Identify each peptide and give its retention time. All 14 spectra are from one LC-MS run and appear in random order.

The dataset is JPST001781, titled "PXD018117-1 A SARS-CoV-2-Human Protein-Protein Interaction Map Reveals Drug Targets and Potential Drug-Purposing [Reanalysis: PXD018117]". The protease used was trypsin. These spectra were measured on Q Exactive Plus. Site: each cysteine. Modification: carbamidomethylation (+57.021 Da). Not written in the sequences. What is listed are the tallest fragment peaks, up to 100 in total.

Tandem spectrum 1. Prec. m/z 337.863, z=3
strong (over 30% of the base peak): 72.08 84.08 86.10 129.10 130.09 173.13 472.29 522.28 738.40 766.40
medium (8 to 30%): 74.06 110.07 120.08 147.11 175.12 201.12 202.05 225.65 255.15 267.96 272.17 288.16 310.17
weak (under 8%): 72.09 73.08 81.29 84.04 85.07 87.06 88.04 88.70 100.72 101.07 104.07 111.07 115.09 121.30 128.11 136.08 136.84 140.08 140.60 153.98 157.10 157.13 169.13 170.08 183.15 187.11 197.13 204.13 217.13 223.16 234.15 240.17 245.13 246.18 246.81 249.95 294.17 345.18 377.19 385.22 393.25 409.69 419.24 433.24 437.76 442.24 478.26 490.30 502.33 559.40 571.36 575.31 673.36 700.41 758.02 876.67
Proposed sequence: HLRDPFVK (confidence 99%)
Assignments: y1 147.11, y1++ 74.06, y2 246.18, y3 393.25, y3++ 197.13, y4 490.30, y7++ 437.76, b3++ 204.13, b4 522.28, b5++ 310.17, b6 766.40, b7++ 433.24, y1-H2O 129.10, y1-NH3 130.09, y4-H2O 472.29, y5-H2O++ 294.17, a2 223.16, a6 738.40, internal LRD 385.22, imm V 72.08, imm K-NH3 84.08, imm L/I 86.10, imm D 88.04, imm H 110.07, imm F 120.08
Elution time: 19.2 minutes

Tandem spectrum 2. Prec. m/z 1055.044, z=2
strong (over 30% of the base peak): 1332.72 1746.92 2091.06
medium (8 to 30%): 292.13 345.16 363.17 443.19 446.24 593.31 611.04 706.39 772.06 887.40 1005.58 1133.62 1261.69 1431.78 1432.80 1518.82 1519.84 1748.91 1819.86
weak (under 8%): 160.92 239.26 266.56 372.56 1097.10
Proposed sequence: QYAPMSVAQQSLVLFAAER (confidence 99%)
Assignments: y4 446.24, y5 593.31, y6 706.39, y9 1005.58, y10 1133.62, y11 1261.69, y12 1332.72, y13 1431.78, y14 1518.82, y16 1746.92, b2 292.13, b3 363.17, b3-H2O 345.16, b4-NH3 443.19
Elution time: 54.3 minutes

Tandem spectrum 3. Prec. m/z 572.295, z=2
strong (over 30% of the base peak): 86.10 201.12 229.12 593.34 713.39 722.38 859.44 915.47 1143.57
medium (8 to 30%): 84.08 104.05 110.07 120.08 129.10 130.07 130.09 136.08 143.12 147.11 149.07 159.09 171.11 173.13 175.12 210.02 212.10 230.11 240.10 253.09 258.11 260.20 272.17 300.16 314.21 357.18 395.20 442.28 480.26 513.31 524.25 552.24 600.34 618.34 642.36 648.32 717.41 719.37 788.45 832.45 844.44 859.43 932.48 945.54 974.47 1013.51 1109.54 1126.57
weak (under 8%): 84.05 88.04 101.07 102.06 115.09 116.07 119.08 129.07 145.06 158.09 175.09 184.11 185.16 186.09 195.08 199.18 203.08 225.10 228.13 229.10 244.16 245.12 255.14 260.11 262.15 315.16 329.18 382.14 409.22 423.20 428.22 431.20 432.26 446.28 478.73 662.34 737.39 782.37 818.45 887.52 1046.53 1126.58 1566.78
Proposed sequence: DIAMAEAGIPR (confidence 99%)
Assignments: y1 175.12, y2 272.17, y4 442.28, y5 513.31, y6 642.36, y7 713.39, y8 844.44, y9 915.47, b2 229.12, b3 300.16, b4 431.20, y1-NH3 158.09, y2-NH3 255.14, a1 88.04, a2 201.12, internal EAG-H2O 240.10, internal EAG 258.11, imm E-H2O 84.05, imm L/I 86.10, imm E 102.06, imm M 104.05
Elution time: 31.8 minutes

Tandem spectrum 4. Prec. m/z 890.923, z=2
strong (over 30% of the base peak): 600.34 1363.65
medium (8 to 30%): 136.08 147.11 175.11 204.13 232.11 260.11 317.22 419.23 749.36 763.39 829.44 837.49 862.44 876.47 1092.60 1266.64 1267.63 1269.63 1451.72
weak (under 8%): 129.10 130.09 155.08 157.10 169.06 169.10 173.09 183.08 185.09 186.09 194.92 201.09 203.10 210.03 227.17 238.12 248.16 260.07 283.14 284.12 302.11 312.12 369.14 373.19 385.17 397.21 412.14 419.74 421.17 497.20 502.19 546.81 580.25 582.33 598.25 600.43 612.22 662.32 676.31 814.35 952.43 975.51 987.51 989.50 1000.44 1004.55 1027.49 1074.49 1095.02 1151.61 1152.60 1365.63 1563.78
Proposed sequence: EAEGQDFQLYPGELGK (confidence 99%)
Assignments: y1 147.11, y2 204.13, y3 317.22, y6 600.34, y9 1004.55, y10 1151.61, y11 1266.64, y13 1451.72, b2 201.09, y1-H2O 129.10, y1-NH3 130.09, y6-H2O 582.33, y9-NH3 987.51, b2-H2O 183.08, b3-H2O 312.12, b4-H2O 369.14, b5-H2O 497.20, b6-H2O 612.22, b9-H2O 1000.44, a2 173.09, internal PG 155.08, internal GQ 186.09, internal PGE 284.12, internal PGEL 397.21, imm Y 136.08
Elution time: 38.8 minutes

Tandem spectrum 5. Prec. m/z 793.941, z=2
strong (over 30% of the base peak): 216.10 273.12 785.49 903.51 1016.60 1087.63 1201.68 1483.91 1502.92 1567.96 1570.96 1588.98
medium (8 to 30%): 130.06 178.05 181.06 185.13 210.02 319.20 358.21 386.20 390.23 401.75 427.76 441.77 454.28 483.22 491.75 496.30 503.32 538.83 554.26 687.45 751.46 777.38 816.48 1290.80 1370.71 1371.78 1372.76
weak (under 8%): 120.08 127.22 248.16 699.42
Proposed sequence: SQGLNALSEAIIAATK (confidence 99%)
Assignments: y2 248.16, y3 319.20, y4 390.23, y5 503.32, y7 687.45, y8 816.48, y9 903.51, y10 1016.60, y11 1087.63, y12 1201.68, y14 1371.78, b2 216.10, b3 273.12, b4 386.20, b5-NH3 483.22, b6-NH3 554.26, a4 358.21, internal AL 185.13
Elution time: 52.4 minutes

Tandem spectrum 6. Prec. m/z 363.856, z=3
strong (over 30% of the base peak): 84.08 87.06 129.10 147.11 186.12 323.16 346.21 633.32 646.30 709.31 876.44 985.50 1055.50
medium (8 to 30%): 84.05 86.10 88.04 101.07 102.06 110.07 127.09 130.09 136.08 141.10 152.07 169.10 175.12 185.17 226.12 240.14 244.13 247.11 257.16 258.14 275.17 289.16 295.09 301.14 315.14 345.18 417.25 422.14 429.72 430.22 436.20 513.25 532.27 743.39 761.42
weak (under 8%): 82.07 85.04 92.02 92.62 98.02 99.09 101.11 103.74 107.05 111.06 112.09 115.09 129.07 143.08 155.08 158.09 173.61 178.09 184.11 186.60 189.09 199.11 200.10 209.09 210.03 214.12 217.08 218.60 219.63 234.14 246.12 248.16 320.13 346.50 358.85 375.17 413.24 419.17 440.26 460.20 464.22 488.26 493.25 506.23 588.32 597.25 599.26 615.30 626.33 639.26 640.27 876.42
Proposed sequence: NVDKTDAAQK (confidence 99%)
Assignments: y1 147.11, y2 275.17, y3 346.21, y3++ 173.61, y4 417.25, y5 532.27, y6 633.32, y7 761.42, y8 876.44, y9++ 488.26, b2 214.12, y1-H2O 129.10, y1-NH3 130.09, y2-H2O 257.16, y2-NH3 258.14, y6-H2O 615.30, y8-H2O++ 429.72, y8-NH3++ 430.22, a1 87.06, a2 186.12, internal DKT 345.18, internal DKTD 460.20, imm Q-NH3 84.05, imm K-NH3 84.08, imm D 88.04, imm Q 101.07, imm K 101.11
Elution time: 9.0 minutes

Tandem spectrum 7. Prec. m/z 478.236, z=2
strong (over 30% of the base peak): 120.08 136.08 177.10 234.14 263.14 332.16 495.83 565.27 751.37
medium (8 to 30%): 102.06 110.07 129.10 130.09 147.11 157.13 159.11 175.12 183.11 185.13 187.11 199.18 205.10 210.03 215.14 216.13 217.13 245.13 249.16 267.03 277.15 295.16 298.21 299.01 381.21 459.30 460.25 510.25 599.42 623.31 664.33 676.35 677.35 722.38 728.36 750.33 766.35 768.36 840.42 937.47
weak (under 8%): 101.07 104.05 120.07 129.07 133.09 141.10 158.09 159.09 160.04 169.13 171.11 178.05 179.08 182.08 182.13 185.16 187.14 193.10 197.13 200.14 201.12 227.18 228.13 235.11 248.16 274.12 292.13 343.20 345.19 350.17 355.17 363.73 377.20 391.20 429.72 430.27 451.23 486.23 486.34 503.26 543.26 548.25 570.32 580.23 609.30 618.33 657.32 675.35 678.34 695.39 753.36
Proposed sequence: GFSVNFER (confidence 99%)
Assignments: y1 175.12, y3 451.23, y4 565.27, y5 664.33, y6 751.37, b2 205.10, b3 292.13, b4 391.20, y1-NH3 158.09, y4-NH3 548.25, b3-H2O 274.12, a2 177.10, imm E 102.06, imm F 120.08
Elution time: 32.0 minutes

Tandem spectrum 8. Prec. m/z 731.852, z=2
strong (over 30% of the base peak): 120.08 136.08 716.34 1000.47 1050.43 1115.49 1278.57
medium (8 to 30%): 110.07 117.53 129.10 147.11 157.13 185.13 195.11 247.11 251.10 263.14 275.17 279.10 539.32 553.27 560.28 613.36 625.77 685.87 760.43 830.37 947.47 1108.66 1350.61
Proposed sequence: LAYDGLNYNTYR (confidence 99%)
Assignments: y4 553.27, y5 716.34, y6 830.37, y8 1000.47, y9 1115.49, y10 1278.57, b2 185.13, a2 157.13, internal YD-CO 251.10, internal YD 279.10, imm Y 136.08
Elution time: 33.7 minutes

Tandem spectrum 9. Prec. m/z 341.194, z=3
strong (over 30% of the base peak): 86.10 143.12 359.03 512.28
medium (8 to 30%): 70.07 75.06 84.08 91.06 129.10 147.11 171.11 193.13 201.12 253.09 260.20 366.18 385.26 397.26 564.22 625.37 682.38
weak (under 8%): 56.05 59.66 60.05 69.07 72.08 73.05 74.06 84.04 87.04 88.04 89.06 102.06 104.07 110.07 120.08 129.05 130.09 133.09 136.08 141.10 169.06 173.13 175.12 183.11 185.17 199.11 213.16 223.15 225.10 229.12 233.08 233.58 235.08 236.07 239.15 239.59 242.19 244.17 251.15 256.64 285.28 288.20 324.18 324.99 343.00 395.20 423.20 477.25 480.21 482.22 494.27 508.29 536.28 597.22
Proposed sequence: KKQFDDIK (confidence 90%)
Assignments: y1 147.11, y1++ 74.06, y2 260.20, b2++ 129.10, b3 385.26, b3++ 193.13, b5++ 324.18, y1-NH3 130.09, y2-H2O 242.19, imm Q-NH3 84.04, imm K-NH3 84.08, imm L/I 86.10, imm D 88.04, imm F 120.08
Elution time: 21.8 minutes

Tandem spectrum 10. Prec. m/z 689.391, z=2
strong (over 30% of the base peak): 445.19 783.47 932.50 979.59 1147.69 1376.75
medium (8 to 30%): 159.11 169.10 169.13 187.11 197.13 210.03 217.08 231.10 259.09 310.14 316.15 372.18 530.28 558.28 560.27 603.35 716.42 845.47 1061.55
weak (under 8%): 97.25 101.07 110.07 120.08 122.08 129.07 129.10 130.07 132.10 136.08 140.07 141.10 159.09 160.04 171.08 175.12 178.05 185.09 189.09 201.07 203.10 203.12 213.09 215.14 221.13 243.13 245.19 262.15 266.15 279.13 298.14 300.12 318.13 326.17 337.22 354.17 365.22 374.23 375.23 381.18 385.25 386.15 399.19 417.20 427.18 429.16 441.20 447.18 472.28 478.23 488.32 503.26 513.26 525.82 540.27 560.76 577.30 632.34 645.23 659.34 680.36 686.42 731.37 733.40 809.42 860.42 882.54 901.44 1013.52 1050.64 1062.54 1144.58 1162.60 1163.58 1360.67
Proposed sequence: ETPAPVPTLSPLR (confidence 99%)
Assignments: y1 175.12, y3 385.25, y4 472.28, y6 686.42, y7 783.47, y8 882.54, y9 979.59, y10++ 525.82, y11 1147.69, b2 231.10, b4 399.19, b2-H2O 213.09, b3-H2O 310.14, b4-H2O 381.18, b5-H2O 478.23, b6-H2O 577.30, a2 203.10, internal PAP 266.15, internal PAPV 365.22
Elution time: 34.8 minutes

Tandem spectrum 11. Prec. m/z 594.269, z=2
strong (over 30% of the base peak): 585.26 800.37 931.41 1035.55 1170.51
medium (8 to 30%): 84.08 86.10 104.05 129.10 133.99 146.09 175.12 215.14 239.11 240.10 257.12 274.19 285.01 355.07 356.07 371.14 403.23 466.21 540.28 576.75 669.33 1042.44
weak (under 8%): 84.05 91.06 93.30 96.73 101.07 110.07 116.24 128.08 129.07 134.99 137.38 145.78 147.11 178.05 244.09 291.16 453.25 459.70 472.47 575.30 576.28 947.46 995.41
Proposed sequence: QQMMEHEVR (confidence 99%)
Assignments: y1 175.12, y2 274.19, y3 403.23, y4 540.28, y5 669.33, y6 800.37, y7 931.41, y7++ 466.21, b2 257.12, y8-NH3 1042.44, b2-H2O 239.11, b2-NH3 240.10, b3-NH3 371.14, b8-H2O 995.41, a1 101.07, precursor-H2O++ 585.26, imm E-H2O 84.05, imm M 104.05, imm H 110.07
Elution time: 13.9 minutes

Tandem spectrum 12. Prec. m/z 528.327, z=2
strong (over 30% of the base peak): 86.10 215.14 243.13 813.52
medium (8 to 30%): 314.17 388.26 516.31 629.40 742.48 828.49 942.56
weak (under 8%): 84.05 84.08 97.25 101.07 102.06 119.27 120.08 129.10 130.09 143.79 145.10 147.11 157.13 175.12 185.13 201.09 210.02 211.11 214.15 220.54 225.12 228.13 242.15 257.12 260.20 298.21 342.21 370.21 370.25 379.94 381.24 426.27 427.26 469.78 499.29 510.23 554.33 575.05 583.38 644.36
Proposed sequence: IEALIQQLK (confidence 99%)
Assignments: y1 147.11, y2 260.20, y3 388.26, y4 516.31, y5 629.40, y6 742.48, y7 813.52, y8 942.56, b2 243.13, b3 314.17, b4 427.26, y1-H2O 129.10, y1-NH3 130.09, y4-NH3 499.29, b2-H2O 225.12, a2 215.14, internal AL-CO 157.13, internal AL 185.13, internal EA 201.09, internal IQ-CO 214.15, internal IQ 242.15, internal QQ 257.12, internal ALI 298.21, internal IQQ 370.21, internal ALIQ 426.27, imm E-H2O 84.05, imm K-NH3 84.08, imm L/I 86.10, imm Q 101.07, imm E 102.06
Elution time: 33.7 minutes

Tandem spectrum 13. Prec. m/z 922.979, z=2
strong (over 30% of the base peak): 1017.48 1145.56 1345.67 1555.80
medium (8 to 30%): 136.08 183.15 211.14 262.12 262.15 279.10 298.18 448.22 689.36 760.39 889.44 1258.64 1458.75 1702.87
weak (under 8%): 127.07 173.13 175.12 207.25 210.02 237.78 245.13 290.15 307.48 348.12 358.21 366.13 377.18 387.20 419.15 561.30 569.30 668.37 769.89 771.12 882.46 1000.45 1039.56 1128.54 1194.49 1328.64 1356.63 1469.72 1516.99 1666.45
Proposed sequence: AAFPLSLQQEAQIADSR (confidence 99%)
Assignments: y1 175.12, y2 262.15, y3 377.18, y4 448.22, y5 561.30, y6 689.36, y7 760.39, y8 889.44, y9 1017.48, y10 1145.56, y11 1258.64, y12 1345.67, y13 1458.75, y14 1555.80, y15 1702.87, b3 290.15, b4 387.20, y2-NH3 245.13, y10-NH3 1128.54, y12-NH3 1328.64, y14-NH3++ 769.89, b6-H2O 569.30, internal PL-CO 183.15, internal PL 211.14, internal PLS 298.18, internal FPL 358.21
Elution time: 42.7 minutes

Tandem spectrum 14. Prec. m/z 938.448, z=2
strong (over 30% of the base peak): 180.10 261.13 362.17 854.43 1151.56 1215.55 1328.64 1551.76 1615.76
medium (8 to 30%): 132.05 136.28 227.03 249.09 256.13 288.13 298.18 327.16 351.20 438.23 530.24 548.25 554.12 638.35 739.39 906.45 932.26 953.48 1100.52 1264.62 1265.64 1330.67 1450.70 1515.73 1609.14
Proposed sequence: IM[+15.9949]TWLDM[+15.9949]VDTSLSGFK (confidence 99%)
Assignments: y3 351.20, y4 438.23, y6 638.35, y7 739.39, y8 854.43, y9 953.48, y10 1100.52, y11 1215.55, y12 1328.64, y14 1615.76, b2 261.13, b3 362.17, b4 548.25, y11-CH4SO 1151.56, y14-CH4SO 1551.76, b4-H2O 530.24, internal M[+15.9949]T 249.09, internal TW 288.13
Elution time: 53.8 minutes